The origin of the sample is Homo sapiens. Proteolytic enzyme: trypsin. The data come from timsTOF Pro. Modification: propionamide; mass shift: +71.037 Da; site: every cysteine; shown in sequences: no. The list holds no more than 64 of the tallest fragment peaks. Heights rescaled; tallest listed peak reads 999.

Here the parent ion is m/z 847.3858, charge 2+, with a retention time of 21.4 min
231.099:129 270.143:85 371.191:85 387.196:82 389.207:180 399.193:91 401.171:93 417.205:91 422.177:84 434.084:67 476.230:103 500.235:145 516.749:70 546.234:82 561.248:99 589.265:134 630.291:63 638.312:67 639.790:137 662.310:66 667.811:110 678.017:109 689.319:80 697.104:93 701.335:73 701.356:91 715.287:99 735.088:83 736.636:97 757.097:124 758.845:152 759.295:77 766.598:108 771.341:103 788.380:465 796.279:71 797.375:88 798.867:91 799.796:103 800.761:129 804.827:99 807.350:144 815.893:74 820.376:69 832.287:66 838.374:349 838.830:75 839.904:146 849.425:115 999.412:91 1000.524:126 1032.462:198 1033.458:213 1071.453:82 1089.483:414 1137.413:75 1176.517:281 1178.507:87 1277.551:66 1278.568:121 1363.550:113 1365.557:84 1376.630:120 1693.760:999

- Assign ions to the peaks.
  m/z 701.356: y7
m/z 788.380: y8 +S
m/z 1032.462: y10 +PM[Oxidation]
m/z 1089.483: y11 +G
m/z 1176.517: y12 +S
m/z 1277.551: y13 +T
m/z 1376.630: y14 +V
m/z 231.099: b2 +TE
m/z 417.205: b4 +SV
m/z 662.310: b7 +TSG
m/z 1363.550: b14
m/z 771.341: y8-NH3
m/z 630.291: y13-H2O²⁺
m/z 399.193: b4-H2O
m/z 500.235: b5-H2O
m/z 838.374: precursor-H2O²⁺
m/z 1693.760: precursor
m/z 1033.458: y10 iso1

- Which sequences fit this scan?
  TESVTSGPM[Oxidation]SPEGSPSK (confidence 99%)

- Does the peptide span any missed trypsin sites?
  None.

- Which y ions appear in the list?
  y7, y8, y10, y11, y12, y13 and y14.